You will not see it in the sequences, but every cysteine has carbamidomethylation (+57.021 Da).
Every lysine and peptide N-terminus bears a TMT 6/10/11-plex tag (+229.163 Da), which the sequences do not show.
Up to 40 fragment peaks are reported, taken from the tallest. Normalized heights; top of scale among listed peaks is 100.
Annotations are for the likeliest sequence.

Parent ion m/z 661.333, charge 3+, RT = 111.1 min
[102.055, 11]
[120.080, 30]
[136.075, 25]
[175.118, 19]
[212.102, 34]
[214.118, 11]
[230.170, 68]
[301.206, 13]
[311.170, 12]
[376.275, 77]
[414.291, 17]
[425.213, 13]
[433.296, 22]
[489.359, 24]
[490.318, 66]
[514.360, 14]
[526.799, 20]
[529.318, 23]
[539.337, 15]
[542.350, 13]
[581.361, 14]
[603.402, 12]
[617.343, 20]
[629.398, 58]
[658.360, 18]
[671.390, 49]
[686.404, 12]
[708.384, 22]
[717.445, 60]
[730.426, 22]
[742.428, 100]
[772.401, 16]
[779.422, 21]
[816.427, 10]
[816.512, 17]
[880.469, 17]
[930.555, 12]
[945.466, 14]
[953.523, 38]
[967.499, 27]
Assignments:
175.118: y1
708.384: y5
779.422: y6
880.469: y7
967.499: y8
301.206: b1
414.291: b2
529.318: b3
658.360: b4
772.401: b5
102.055: E immonium
120.080: F immonium
230.170: whole tag
Suggested sequence: AIDENNESTACFLIR
Assignment confidence: 99%
Formula: C81[13C]4H137N22[15N]O29S | Calculated mass: 1980.9778 Da | Explained intensity: 28% | Backbone bonds with an ion: 10 of 14 | Protein match: Ankyrin repeat and FYVE domain containing 1 (ANKFY1, A0ABI7XGR6) | Position in protein: 745-759 | Organism: Felis catus | Order taken from the database: N6-E7, C11-I14

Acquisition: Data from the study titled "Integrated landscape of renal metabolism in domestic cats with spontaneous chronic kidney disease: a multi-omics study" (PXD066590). Derived from Felis catus. Recorded for this sample: material: kidney cortex. Peptides were produced with trypsin as the protease. Measurements were performed with Orbitrap Fusion Lumos as the instrument.